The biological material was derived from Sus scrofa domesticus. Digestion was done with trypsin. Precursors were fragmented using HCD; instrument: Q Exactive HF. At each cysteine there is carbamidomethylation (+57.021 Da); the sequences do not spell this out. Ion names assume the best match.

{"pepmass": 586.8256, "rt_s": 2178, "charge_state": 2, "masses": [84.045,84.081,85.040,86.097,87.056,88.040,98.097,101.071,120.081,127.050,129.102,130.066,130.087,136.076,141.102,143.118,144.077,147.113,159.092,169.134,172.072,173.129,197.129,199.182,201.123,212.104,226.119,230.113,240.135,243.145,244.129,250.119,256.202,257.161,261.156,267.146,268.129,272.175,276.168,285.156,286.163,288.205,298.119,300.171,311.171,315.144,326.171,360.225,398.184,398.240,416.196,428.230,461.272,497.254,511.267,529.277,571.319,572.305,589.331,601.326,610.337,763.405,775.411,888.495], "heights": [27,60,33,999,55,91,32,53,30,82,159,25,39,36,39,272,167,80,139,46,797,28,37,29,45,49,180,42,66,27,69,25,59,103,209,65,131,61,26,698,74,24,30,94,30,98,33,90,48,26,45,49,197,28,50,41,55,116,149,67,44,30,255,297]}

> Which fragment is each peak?
147.11: y1 +K
261.16: y2 +N
360.23: y3 +V
461.27: y4 +T
589.33: y5 +Q
775.41: y6 +W
888.50: y7 +L
172.07: b2 +NG
285.16: b3 +I
398.24: b4 +L
129.10: y1-H2O
130.09: y1-NH3
243.15: y2-H2O
244.13: y2-NH3
571.32: y5-H2O
572.31: y5-NH3
286.16: y5-H2O 2+
267.15: b3-H2O
268.13: b3-NH3
87.06: a1
144.08: a2
257.16: a3
173.13: int. TV-CO
201.12: int. TV
212.10: int. QT-H2O
230.11: int. QT
272.18: int. LW-CO
300.17: int. LW
315.14: int. WQ
398.18: int. WQT-H2O
416.20: int. WQT
428.23: int. LWQ
529.28: int. LWQT
84.05: imm. Q-NH3
84.08: imm. K-NH3
86.10: imm. L/I
101.07: imm. Q
159.09: imm. W

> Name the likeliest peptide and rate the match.
NGILWQTVNK
Estimated probability: 0.99

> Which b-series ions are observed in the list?
b2, b3 and b4.

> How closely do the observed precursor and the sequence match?
With a calculated m/z of 586.8248, the error comes to +1.4 ppm.

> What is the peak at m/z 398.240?
It is b4 at m/z 398.240: the first 4 residues (NGIL), charge 1+.